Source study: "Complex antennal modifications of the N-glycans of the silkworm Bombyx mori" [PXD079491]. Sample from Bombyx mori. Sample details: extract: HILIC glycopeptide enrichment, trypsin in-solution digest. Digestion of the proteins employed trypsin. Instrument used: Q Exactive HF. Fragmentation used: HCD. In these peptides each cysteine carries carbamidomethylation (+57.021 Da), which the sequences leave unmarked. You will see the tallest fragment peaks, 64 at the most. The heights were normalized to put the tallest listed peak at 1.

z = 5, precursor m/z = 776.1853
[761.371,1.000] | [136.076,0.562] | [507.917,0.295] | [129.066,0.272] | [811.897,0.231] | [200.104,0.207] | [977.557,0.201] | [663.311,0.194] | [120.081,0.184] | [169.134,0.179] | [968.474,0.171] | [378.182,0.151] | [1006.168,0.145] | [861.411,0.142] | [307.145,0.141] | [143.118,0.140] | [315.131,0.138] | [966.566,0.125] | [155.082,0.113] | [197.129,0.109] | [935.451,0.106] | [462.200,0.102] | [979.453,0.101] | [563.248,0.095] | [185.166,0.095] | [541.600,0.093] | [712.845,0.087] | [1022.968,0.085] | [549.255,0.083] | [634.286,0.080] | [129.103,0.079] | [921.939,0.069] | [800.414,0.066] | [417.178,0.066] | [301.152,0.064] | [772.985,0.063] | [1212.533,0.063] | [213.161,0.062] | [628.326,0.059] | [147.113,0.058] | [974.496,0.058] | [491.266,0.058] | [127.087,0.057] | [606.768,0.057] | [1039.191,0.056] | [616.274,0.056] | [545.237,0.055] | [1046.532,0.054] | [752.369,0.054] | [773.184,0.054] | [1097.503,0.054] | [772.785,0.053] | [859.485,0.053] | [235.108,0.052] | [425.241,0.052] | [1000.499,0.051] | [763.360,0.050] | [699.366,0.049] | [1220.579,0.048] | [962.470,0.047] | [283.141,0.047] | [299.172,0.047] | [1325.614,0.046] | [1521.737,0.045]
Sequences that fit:
* GAADFTAQVIVLNHPGQISN(deam)GYTPVLDCHTAHIACK (confident)
Calculated mass: 3875.8723 Da
Error: +4.6 ppm
Matched intensity: 90%
Bonds covered: 28 of 35
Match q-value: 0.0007
Neutral mass: 3875.890 Da
Residues whose order the peaks leave open: G1-A2, L12-H14, P15-I18, C28-H29
Peaks accounted for: [(147.113, "y1"), (307.145, "y2"), (378.182, "y3"), (491.266, "y4"), (628.326, "y5"), (699.366, "y6"), (800.414, "y7"), (1097.503, "y9"), (549.255, "y9 2+"), (1212.533, "y10"), (606.768, "y10 2+"), (1325.614, "y11"), (663.311, "y11 2+"), (712.845, "y12 2+"), (1521.737, "y13"), (761.371, "y13 2+"), (507.917, "y13 3+"), (811.897, "y14 2+"), (541.600, "y14 3+"), (921.939, "y16 2+"), (979.453, "y17 2+"), (1022.968, "y18 2+"), (1220.579, "y22 2+"), (935.451, "y25 3+"), (968.474, "y26 3+"), (1006.168, "y27 3+"), (1039.191, "y28 3+"), (129.066, "b2"), (200.104, "b3"), (315.131, "b4"), (462.200, "b5"), (563.248, "b6"), (634.286, "b7"), (861.411, "b9"), (974.496, "b10"), (1046.532, "b21 2+"), (129.103, "y1-H2O"), (752.369, "y13-H2O 2+"), (545.237, "b6-H2O"), (616.274, "b7-H2O"), (772.785, "p-NH3 5+"), (127.087, "internal PG-CO"), (155.082, "internal PG"), (169.134, "internal PV-CO"), (185.166, "internal VI-CO"), (197.129, "internal PV"), (213.161, "internal VI"), (283.141, "internal PGQ"), (299.172, "internal AQV"), (301.152, "internal TAQ"), (425.241, "internal PVLD"), (120.081, "F immonium"), (136.076, "Y immonium"), (772.985, "p-NH3 5+ M+1"), (773.184, "p-NH3 5+ M+2")]